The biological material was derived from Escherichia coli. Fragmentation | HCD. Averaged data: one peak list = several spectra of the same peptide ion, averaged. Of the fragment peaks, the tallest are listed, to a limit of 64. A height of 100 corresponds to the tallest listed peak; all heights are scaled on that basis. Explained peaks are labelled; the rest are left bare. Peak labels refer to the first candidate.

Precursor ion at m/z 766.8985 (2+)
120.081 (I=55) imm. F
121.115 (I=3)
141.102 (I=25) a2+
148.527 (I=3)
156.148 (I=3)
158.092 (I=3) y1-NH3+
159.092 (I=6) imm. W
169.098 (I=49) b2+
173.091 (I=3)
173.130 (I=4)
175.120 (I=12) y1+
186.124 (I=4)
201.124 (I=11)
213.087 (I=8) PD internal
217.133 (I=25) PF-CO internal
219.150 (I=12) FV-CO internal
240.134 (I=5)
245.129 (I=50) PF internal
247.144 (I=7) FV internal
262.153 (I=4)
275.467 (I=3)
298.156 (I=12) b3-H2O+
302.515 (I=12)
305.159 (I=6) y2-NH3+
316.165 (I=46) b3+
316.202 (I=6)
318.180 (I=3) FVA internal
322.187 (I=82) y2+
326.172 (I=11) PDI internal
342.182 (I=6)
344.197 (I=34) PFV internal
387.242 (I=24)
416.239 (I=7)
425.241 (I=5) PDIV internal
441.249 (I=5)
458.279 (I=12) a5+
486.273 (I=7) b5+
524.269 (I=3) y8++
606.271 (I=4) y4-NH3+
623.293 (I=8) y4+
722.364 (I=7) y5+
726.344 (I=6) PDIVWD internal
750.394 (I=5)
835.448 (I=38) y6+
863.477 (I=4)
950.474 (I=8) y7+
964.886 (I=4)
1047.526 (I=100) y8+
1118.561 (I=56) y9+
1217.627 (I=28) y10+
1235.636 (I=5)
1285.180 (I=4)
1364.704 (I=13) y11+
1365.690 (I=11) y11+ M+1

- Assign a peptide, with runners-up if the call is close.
  #1 APFVAPDIVWDFR [very strong, 99%]

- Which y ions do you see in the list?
  y1, y2, y4, y5, y6, y7, y8, y9, y10 and y11.

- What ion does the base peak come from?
  m/z 1047.526 represents y8+, namely the last 8 residues (PDIVWDFR), charge 1+.

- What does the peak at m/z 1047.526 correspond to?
  The ion at m/z 1047.526 is y8+, corresponding to the last 8 residues (PDIVWDFR), charge 1+.

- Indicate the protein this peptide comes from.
  Glutamate decarboxylase alpha (gadA, P69908), residues 251 to 263 (not unique: other genes encoding it, 1).